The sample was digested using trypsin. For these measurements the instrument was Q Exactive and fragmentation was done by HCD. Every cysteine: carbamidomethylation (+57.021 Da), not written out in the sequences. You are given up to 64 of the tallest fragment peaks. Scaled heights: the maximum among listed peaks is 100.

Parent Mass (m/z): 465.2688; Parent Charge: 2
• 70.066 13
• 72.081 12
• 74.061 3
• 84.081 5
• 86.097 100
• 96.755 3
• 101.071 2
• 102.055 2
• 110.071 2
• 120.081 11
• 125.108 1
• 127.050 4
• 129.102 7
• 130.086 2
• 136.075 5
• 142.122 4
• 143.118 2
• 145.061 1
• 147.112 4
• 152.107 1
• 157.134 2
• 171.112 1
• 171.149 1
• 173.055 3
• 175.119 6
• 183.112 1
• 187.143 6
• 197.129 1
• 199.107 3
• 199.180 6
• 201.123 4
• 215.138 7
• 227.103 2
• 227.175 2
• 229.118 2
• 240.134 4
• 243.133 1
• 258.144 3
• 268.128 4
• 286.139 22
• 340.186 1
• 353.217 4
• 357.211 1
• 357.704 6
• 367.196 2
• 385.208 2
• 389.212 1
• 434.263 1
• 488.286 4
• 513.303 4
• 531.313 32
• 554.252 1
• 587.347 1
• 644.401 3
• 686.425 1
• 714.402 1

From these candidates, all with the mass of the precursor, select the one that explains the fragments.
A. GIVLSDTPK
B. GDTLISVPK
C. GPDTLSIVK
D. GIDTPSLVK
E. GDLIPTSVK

Option E: GDLIPTSVK.

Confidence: 99%
Assigned peaks: {"70.066": "imm(P)", "72.081": "imm(V)", "74.061": "imm(T)", "84.081": "imm(K-17)", "86.097": "imm(L/I)", "129.102": "y1-18", "130.086": "y1-17", "145.061": "a2", "147.112": "y1", "171.112": "internal-PT-28", "173.055": "b2", "199.107": "internal-PT", "199.180": "internal-LI-28", "201.123": "internal-DL-28", "227.175": "internal-LI", "229.118": "internal-DL", "258.144": "a3", "268.128": "b3-18", "286.139": "b3", "385.208": "internal-PTSV", "434.263": "y4", "513.303": "y5-18", "531.313": "y5", "644.401": "y6"}